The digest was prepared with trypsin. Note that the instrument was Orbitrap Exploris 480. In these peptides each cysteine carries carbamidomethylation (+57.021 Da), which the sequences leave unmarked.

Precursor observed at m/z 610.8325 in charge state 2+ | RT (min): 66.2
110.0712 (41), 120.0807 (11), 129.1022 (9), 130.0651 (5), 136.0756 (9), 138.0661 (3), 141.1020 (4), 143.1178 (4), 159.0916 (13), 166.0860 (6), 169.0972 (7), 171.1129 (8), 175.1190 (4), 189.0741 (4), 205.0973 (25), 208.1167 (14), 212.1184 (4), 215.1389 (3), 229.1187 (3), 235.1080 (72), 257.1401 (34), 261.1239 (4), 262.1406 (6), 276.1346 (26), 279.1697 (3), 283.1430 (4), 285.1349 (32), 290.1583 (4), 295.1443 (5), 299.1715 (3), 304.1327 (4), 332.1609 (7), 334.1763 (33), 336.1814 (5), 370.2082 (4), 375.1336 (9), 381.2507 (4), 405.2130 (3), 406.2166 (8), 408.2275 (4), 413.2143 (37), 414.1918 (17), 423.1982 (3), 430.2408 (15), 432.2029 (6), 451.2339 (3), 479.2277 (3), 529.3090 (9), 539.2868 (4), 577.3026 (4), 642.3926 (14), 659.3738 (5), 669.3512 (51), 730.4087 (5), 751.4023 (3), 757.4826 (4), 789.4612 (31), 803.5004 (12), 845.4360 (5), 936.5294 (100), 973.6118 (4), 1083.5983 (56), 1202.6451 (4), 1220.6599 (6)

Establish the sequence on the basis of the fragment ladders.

Precursor record: m/z 610.8325 | charge 2+ | neutral mass 1219.650 Da.

In the y series, reading runs from the C-terminus and begins at water plus a proton (19.018):
y1 175.1190: +156.1012 = R
y? 430.2408: +255.1218 = an unread stretch
y? 529.3090: +99.0682 = V
y? 642.3926: +113.0836 = L/I
y? 789.4612: +147.0686 = F
y? 936.5294: +147.0682 = F
y? 1083.5983: +147.0689 = F
Whole peptide (MH+) minus the last y ion: 137.06 = H

b ions: N-terminus first, starting mass one proton (1.007):
b2 285.1349: +284.1276 = a gap, perhaps F + H
b3 432.2029: +147.0680 = F

Partial sequence: HFFFLV{255.1218}R. L is written for L/I.

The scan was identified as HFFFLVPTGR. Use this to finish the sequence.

PTG weighs 255.122, for the gap of 255.1218.
The whole peptide comes to 1219.650 Da, against 1219.650 measured.

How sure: 99%
Fragment assignments: y1 = 175.1190, y4 = 430.2408, y5 = 529.3090, y6 = 642.3926, y7 = 789.4612, y8 = 936.5294, y9 = 1083.5983, b2 = 285.1349, b3 = 432.2029, y4-NH3 = 413.2143, b3-H2O = 414.1918, a2 = 257.1401, precursor = 1220.6599, internal FF = 295.1443, internal FFL = 408.2275, immonium H = 110.0712, immonium F = 120.0807